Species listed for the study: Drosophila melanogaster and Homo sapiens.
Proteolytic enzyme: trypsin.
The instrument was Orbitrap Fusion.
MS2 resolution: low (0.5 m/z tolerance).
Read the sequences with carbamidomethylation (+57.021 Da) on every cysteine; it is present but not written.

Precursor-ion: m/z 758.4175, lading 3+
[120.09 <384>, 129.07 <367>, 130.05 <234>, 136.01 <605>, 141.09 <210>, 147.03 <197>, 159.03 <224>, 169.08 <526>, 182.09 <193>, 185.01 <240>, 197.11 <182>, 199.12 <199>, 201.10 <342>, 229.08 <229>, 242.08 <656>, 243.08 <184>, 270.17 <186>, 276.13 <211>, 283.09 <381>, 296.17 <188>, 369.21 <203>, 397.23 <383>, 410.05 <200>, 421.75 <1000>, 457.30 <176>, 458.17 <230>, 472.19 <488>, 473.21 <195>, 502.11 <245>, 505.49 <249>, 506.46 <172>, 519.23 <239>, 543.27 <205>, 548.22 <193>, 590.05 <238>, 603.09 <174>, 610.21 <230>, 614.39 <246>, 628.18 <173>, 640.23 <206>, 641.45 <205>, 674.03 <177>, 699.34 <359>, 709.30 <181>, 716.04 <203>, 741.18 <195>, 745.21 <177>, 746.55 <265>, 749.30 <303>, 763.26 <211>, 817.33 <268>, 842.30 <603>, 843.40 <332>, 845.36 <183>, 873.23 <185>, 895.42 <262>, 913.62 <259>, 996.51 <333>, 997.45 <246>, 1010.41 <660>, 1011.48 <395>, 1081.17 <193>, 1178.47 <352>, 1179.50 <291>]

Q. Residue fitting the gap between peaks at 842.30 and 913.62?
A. The spacing comes out at 71.32. That corresponds to alanine (A), residue mass 71.04.

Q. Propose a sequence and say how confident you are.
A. {"LQISWAPVVTPAPAPMAAPVEK": "near certain"}

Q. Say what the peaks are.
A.
147.03 → y1
276.13 → y2
472.19 → y4
543.27 → y5
614.39 → y6
745.21 → y7
842.30 → y8
421.75 → y8 2+
913.62 → y9
457.30 → y9 2+
1010.41 → y10
1178.47 → y12
590.05 → y12 2+
640.23 → y13 2+
242.08 → b2
628.18 → b5
699.34 → b6
895.42 → b8
129.07 → y1-H2O
610.21 → b5-H2O
159.03 → immonium W
473.21 → y4 M+1
843.40 → y8 M+1
1011.48 → y10 M+1
1179.50 → y12 M+1

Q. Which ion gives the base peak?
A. The m/z 421.75 peak is y8 2+, meaning the last 8 residues (PMAAPVEK), charge 2+.

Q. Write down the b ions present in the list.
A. b2, b5, b6 and b8.

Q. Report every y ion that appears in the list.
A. y1, y2, y4, y5, y6, y7, y8, y9, y10, y12 and y13.

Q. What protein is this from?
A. Zinc finger protein swm (swm, Q9VIV2, Drosophila melanogaster), residues 987 to 1008.